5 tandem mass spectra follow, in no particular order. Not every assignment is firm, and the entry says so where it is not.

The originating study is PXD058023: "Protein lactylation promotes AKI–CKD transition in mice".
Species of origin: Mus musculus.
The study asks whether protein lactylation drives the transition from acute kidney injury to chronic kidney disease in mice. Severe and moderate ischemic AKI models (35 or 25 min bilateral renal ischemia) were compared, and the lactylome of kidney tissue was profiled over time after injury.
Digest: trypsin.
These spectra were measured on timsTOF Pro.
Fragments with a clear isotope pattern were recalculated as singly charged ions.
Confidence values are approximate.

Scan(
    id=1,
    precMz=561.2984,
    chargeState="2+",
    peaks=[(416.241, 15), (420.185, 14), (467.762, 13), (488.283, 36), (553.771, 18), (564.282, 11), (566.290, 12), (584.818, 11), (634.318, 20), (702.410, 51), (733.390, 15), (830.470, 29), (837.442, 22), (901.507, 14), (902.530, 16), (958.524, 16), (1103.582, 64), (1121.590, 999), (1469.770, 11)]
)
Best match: YGAQK(+86.04)VVDR (tentative, 40%)
Fragment ions: {"b4": 420.185, "y4": 488.283, "b5": 634.318, "y5": 702.410, "b6": 733.390, "y6": 830.470, "y7": 901.507, "y8": 958.524, "prec": 1121.590}

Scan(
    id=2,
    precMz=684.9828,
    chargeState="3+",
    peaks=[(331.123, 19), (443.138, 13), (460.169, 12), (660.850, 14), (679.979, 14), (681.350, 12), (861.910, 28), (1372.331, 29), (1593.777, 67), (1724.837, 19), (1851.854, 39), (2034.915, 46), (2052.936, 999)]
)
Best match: SNEEGSEEKGPEVK(+86.04)EYR (speculative, 35%)
Fragment ions: {"b3": 331.123, "b4-17": 443.138, "b4": 460.169, "y10^2": 660.850, "y4": 681.350, "y14^2": 861.910, "y13": 1593.777, "y15": 1851.854, "prec": 2052.936}

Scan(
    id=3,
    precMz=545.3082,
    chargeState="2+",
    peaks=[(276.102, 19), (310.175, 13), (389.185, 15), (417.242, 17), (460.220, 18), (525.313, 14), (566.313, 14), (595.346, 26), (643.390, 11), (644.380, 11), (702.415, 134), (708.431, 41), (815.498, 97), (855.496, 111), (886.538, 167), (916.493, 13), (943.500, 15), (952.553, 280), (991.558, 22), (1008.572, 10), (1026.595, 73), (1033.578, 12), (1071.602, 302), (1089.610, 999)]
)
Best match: HPFLAK(+86.04)YK (good, 90%)
Fragment ions: {"y2": 310.175, "b5": 566.313, "y4": 595.346, "y5": 708.431, "y6": 855.496, "b7": 943.500, "y7": 952.553, "prec": 1089.610}

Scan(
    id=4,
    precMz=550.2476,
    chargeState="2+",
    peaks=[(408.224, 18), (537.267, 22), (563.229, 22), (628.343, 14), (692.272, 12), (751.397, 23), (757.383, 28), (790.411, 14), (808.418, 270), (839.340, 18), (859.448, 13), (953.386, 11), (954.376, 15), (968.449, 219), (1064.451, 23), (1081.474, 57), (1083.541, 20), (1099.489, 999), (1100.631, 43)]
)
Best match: MC(+57.02)GK(+86.04)EFNK (good, 90%)
Fragment ions: {"y3": 408.224, "y4": 537.267, "b4": 563.229, "b5": 692.272, "y5": 751.397, "y6-18": 790.411, "y6": 808.418, "b6": 839.340, "b7": 953.386, "y7": 968.449, "prec": 1099.489}

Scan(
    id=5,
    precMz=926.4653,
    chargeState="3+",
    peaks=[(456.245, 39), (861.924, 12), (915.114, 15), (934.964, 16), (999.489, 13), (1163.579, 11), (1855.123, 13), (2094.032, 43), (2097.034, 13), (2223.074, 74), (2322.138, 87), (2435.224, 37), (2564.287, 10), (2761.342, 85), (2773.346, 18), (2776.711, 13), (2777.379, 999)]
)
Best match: VNEIVETNRPDSK(+86.04)NWQYQETIK (speculative, 30%)
Fragment ions: {"b4": 456.245, "y13^2": 861.924, "b15^2": 934.964, "y16": 2094.032, "y17": 2223.074, "y18": 2322.138, "y19": 2435.224, "y20": 2564.287, "prec": 2777.379}